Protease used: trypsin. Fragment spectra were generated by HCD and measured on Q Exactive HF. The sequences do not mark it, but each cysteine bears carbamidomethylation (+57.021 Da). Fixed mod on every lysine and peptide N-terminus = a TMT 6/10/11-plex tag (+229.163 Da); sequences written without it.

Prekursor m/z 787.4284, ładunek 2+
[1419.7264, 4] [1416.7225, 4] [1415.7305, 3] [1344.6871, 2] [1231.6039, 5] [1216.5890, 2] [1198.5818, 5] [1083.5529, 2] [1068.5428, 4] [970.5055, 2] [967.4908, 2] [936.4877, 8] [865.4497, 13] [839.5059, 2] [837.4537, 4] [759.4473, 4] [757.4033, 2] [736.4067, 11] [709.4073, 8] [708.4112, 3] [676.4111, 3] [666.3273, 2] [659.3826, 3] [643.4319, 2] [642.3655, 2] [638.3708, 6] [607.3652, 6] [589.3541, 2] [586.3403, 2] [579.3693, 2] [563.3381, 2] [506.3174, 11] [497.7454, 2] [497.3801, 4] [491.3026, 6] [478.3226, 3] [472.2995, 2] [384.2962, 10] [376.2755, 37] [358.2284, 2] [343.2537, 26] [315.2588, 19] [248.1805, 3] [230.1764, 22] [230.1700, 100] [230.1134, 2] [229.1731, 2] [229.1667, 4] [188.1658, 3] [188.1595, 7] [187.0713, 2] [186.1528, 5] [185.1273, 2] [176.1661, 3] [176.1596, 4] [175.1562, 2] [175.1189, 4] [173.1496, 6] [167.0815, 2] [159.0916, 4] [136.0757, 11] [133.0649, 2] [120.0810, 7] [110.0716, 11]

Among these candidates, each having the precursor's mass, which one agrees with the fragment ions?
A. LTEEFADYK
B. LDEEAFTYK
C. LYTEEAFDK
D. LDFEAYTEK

The answer is LYTEEAFDK, option C.

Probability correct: 99%
Peak assignments: whole tag at 230.1700; y1 at 376.2755; b1 at 343.2537; a1 at 315.2588; b5 at 865.4497; b4 at 736.4067; b2 at 506.3174; imm Y at 136.0757; y4 at 709.4073; b6 at 936.4877; imm F at 120.0810; y2 at 491.3026; y3 at 638.3708; b3 at 607.3652; b8 at 1198.5818; y8 at 1231.6039; y7 at 1068.5428; a5 at 837.4537; a4 at 708.4112; a2 at 478.3226; y6 at 967.4908; b3-H2O at 589.3541; b7 at 1083.5529; a3 at 579.3693